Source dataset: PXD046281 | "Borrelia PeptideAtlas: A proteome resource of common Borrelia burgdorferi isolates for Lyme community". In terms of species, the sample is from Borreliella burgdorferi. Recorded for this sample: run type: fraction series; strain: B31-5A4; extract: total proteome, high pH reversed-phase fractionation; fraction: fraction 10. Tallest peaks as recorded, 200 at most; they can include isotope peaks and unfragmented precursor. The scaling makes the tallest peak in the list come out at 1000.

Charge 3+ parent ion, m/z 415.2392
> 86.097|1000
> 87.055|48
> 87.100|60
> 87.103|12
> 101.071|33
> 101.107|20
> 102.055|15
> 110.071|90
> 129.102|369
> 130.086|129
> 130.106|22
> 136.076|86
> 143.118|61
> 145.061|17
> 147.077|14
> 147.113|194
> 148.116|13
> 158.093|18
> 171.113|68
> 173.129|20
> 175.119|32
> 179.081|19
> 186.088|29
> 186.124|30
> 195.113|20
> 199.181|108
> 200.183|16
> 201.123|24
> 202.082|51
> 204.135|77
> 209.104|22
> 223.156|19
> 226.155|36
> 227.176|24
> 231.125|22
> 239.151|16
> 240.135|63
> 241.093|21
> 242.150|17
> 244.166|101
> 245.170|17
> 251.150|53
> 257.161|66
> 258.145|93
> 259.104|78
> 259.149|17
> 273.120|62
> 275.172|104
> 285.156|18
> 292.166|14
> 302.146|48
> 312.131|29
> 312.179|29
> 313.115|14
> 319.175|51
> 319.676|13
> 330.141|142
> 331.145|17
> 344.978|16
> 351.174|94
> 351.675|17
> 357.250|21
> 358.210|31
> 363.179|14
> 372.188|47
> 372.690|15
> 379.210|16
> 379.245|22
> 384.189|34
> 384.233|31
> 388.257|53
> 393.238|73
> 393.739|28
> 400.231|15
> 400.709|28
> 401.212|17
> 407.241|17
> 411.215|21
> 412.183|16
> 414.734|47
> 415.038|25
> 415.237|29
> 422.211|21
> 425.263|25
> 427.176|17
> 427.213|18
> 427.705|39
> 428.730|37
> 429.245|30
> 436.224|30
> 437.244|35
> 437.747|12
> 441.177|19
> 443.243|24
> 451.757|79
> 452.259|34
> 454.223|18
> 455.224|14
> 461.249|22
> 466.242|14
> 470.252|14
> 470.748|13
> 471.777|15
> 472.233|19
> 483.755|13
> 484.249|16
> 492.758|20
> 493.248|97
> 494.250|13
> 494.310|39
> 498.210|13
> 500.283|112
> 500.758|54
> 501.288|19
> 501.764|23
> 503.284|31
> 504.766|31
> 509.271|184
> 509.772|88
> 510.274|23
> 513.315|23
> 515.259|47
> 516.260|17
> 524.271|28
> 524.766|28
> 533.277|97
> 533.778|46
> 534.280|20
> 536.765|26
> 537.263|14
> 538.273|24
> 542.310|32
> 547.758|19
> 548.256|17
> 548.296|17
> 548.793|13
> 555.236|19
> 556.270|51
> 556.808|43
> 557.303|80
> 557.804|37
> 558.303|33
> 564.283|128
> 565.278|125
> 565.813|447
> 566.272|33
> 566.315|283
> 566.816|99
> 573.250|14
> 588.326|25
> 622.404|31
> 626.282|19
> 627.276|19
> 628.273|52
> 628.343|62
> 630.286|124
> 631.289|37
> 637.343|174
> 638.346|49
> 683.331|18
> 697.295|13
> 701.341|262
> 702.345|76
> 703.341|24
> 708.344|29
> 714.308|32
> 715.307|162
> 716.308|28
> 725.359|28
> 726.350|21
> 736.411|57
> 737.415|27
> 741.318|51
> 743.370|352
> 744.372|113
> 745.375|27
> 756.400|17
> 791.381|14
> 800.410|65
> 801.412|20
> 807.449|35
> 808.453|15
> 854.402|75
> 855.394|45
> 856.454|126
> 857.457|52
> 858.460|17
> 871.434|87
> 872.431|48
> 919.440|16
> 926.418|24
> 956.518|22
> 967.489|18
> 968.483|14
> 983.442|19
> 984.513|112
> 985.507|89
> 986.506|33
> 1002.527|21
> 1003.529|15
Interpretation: IQRTEN[+0.9840]LAGLK (0.90); else IQ[+0.9840]RTENLAGLK (0.10)
PTMs: deamidation on N6
Calculated monoisotopic mass: 1242.6932 Da
Intensity explained: 40%
Neutral mass: 1242.696 Da
Peak assignments (top candidate): 147.113 -> y1+, 388.257 -> y4+, 565.813 -> y10++, 242.150 -> b2+, 628.343 -> b5+, 743.370 -> b6+, 372.188 -> b6++, 856.454 -> b7+, 428.730 -> b7++, 984.513 -> b9+, 492.758 -> b9++, 129.102 -> y1-H2O+, 130.086 -> y1-NH3+, 556.808 -> y10-H2O++, 557.303 -> y10-NH3++, 725.359 -> b6-H2O+, 726.350 -> b6-NH3+, 363.179 -> b6-H2O++, 967.489 -> b9-NH3+, 483.755 -> b9-H2O++, 484.249 -> b9-NH3++, 956.518 -> a9+, 415.237 -> p+++, 515.259 -> QRTE internal, 86.097 -> L/I immonium, 101.071 -> Q immonium, 101.107 -> K immonium, 102.055 -> E immonium, 87.100 -> L/I immonium isotope, 130.106 -> y1-H2O+ isotope, 148.116 -> y1+ isotope, 372.690 -> b6++ isotope, 516.260 -> QRTE internal isotope, 557.804 -> y10-NH3++ isotope, 558.303 -> y10-NH3++ 2nd isotope, 566.315 -> y10++ isotope, 566.816 -> y10++ 2nd isotope, 744.372 -> b6+ isotope, 745.375 -> b6+ 2nd isotope, 857.457 -> b7+ isotope, 858.460 -> b7+ 2nd isotope, 968.483 -> b9-NH3+ isotope, 985.507 -> b9+ isotope, 986.506 -> b9+ 2nd isotope